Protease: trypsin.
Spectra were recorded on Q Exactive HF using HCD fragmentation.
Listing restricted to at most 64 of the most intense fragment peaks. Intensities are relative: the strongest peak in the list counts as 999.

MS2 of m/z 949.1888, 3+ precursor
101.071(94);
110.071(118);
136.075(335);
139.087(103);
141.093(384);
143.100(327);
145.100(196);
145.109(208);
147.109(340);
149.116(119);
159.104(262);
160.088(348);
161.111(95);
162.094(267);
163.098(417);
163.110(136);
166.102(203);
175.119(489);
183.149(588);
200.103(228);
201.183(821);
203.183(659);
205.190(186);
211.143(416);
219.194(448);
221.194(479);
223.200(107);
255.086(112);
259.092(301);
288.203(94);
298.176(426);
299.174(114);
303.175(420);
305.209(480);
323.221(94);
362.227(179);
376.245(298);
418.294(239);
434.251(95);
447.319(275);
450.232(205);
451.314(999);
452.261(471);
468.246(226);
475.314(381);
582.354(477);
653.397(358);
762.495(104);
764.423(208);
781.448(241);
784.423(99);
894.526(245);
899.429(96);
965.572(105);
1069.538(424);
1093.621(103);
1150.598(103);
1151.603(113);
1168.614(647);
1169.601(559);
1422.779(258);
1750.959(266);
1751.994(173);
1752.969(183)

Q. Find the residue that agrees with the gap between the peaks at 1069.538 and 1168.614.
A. Gap of 99.076 observed, consistent with residue mass 99.068 for valine (V).

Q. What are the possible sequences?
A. [iTRAQ8plex]-ETYNSLGVPISSTVQAIQAMK[iTRAQ8plex]
Match confidence: 99%

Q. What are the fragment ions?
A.
imm Q: 101.07
imm Y: 136.08
int(PIS): 298.18
tag ion: 305.21
b1: 434.25
y1: 451.31
y2: 582.35
y3: 653.40
y4-NH3: 764.42
y4: 781.45
y5: 894.53
b5: 899.43
y6: 965.57
b7: 1069.54
y7: 1093.62
b8-H2O: 1150.60
b8-NH3: 1151.60
b8: 1168.61

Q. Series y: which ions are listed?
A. y1, y2, y3, y4, y5, y6 and y7.